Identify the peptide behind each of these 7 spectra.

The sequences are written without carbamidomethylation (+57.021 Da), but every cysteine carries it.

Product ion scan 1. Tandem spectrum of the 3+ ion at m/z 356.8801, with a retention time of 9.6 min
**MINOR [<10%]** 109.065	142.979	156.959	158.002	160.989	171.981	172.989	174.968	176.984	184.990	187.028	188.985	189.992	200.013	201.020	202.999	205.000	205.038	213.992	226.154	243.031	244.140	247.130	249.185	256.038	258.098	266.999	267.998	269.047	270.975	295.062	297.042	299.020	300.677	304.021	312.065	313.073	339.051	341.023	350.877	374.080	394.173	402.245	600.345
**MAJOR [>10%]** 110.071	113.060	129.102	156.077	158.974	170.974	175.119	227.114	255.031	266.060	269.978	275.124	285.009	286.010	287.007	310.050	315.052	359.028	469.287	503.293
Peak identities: [(175.119, "y1"), (227.114, "b2-NH3"), (244.140, "b2"), (300.677, "y5 2+"), (350.877, "precursor-H2O 3+"), (402.245, "y3"), (469.287, "b4"), (503.293, "y4"), (600.345, "y5")]
Suggested sequence: SRPKPTNLR
Certainty: 90%

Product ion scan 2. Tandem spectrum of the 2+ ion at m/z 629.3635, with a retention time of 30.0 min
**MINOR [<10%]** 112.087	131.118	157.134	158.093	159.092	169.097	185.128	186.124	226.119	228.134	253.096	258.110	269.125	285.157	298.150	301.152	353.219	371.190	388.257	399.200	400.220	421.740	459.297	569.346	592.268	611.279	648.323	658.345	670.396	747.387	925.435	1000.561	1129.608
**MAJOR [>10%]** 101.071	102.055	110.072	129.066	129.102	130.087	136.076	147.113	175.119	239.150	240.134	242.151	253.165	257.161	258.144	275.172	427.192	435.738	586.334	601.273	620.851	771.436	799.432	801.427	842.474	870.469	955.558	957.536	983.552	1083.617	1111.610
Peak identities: [(101.071, "imm Q"), (102.055, "imm E"), (112.087, "imm R-NH3"), (129.102, "y1-H2O"), (130.087, "y1-NH3"), (147.113, "y1"), (157.134, "int AL-CO"), (185.128, "int AL"), (242.151, "int LQ"), (253.165, "b2-NH3"), (257.161, "y2-H2O"), (258.144, "y2-NH3"), (275.172, "y2"), (388.257, "y3"), (400.220, "b7 2+"), (421.740, "y8-NH3 2+"), (435.738, "b8 2+"), (459.297, "y4"), (569.346, "b5"), (620.851, "precursor-NH3 2+"), (670.396, "b6"), (771.436, "a7"), (799.432, "b7"), (842.474, "a8"), (870.469, "b8"), (955.558, "a9"), (983.552, "b9"), (1083.617, "a10"), (1111.610, "b10")]
Suggested sequence: IREGITEALQK
Certainty: 99%

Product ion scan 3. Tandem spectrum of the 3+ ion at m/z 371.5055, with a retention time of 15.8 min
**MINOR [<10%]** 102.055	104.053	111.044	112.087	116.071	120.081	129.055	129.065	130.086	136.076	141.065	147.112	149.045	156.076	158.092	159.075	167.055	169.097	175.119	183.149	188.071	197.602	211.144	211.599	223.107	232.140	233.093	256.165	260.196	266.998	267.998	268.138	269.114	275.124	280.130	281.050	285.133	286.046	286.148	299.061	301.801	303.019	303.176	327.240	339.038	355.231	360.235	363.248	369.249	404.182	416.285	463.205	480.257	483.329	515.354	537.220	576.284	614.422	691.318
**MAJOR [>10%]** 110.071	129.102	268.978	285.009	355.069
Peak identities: [(110.071, "imm H"), (112.087, "imm R-NH3"), (120.081, "imm F"), (158.092, "y1-NH3"), (175.119, "y1"), (211.599, "b3 2+"), (269.114, "b4 2+"), (285.133, "b2"), (286.148, "y2-NH3"), (303.176, "y2"), (404.182, "b3-H2O"), (463.205, "y3"), (537.220, "b4"), (576.284, "y4"), (691.318, "y5")]
Suggested sequence: HFHDLCQR
Certainty: 90%

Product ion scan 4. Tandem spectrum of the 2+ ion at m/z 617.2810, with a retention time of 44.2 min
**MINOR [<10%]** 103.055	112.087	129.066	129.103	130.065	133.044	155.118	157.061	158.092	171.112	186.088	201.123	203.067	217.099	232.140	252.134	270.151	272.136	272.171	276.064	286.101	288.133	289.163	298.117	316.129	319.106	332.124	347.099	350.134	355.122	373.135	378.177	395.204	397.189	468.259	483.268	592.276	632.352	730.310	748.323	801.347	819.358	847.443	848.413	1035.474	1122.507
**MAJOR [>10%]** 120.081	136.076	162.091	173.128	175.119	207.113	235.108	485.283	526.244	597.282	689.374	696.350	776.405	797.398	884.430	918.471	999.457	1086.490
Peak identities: [(112.087, "imm R-NH3"), (120.081, "imm F"), (136.076, "imm Y"), (158.092, "y1-NH3"), (171.112, "int VA"), (173.128, "int TV-CO"), (175.119, "y1"), (201.123, "int TV"), (203.067, "int SD"), (207.113, "a2"), (217.099, "b2-H2O"), (232.140, "y2"), (235.108, "b2"), (332.124, "b3-H2O"), (350.134, "b3"), (378.177, "y3-NH3"), (395.204, "y3"), (526.244, "y4"), (597.282, "y5"), (696.350, "y6"), (797.398, "y7"), (884.430, "y8"), (999.457, "y9"), (1086.490, "y10")]
Suggested sequence: FSDSTVAMYGR
Certainty: 99%

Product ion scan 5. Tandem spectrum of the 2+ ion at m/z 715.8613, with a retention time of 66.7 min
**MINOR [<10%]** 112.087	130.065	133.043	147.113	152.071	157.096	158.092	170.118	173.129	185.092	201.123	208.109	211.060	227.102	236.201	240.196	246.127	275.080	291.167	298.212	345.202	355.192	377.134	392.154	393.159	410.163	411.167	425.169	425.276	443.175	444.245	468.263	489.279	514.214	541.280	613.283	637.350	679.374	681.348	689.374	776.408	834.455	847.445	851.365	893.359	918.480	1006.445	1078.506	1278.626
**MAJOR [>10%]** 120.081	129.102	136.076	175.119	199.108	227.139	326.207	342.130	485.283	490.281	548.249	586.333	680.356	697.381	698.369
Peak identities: [(129.102, "y1-H2O"), (133.043, "imm C(cam)"), (147.113, "y1"), (227.139, "b2"), (291.167, "y3"), (298.212, "a3"), (326.207, "b3"), (425.276, "b4"), (548.249, "y5"), (893.359, "y8"), (1006.445, "y9")]
Suggested sequence: (+42.01)-ALVVICGQPCSGK
Certainty: 90%

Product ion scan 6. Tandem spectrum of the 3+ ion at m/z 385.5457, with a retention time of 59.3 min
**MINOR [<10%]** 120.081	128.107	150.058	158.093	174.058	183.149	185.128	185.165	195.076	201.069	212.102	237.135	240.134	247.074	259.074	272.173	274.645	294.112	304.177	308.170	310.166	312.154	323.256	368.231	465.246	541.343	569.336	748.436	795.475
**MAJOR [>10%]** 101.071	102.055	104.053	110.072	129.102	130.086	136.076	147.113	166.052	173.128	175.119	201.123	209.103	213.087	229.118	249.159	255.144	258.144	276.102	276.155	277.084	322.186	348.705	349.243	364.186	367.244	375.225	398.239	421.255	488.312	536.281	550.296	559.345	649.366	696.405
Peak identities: [(102.055, "imm E"), (104.053, "imm M"), (110.072, "imm H"), (129.102, "y1-H2O"), (130.086, "y1-NH3"), (147.113, "y1"), (247.074, "b2"), (258.144, "y2-H2O"), (276.155, "y2"), (308.170, "int VHA"), (322.186, "int HAL"), (348.705, "y6 2+"), (375.225, "y3"), (398.239, "y7 2+"), (421.255, "int LVHA"), (465.246, "int DLVH"), (488.312, "y4"), (559.345, "y5"), (696.405, "y6"), (795.475, "y7")]
Suggested sequence: MDLVHALVEK
Certainty: 99%

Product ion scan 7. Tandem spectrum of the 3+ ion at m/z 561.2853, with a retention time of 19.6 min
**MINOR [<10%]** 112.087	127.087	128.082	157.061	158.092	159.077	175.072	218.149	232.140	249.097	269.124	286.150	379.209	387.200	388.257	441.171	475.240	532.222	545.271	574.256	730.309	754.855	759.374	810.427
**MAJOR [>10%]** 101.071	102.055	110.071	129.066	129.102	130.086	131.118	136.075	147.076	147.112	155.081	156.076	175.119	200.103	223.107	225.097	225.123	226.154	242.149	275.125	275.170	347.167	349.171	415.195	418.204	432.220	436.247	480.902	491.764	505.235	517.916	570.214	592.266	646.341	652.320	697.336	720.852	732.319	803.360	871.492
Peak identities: [(101.071, "imm Q"), (102.055, "imm E"), (110.071, "imm H"), (129.102, "y1-H2O"), (130.086, "y1-NH3"), (147.112, "y1"), (218.149, "y2"), (225.123, "b2-NH3"), (242.149, "b2"), (275.170, "y3"), (379.209, "b3"), (388.257, "y4"), (436.247, "y8 2+"), (441.171, "int HSTD"), (480.902, "y13 3+"), (491.764, "y9-H2O 2+"), (646.341, "y6"), (652.320, "y12 2+"), (720.852, "y13 2+"), (871.492, "y8")]
Suggested sequence: LQHSTDEPKEEIGAK
Certainty: 99%

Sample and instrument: The sample material stems from Arabidopsis thaliana. The study aims to identify proteins that interact with the receptor-like kinase FERONIA in Arabidopsis thaliana. Proteins were immunoprecipitated from FER-GFP transgenic plants and compared with a GFP control pull-down by mass spectrometry. Protease used: trypsin. Tandem mass spectra were obtained on Q Exactive HF-X by means of HCD fragmentation.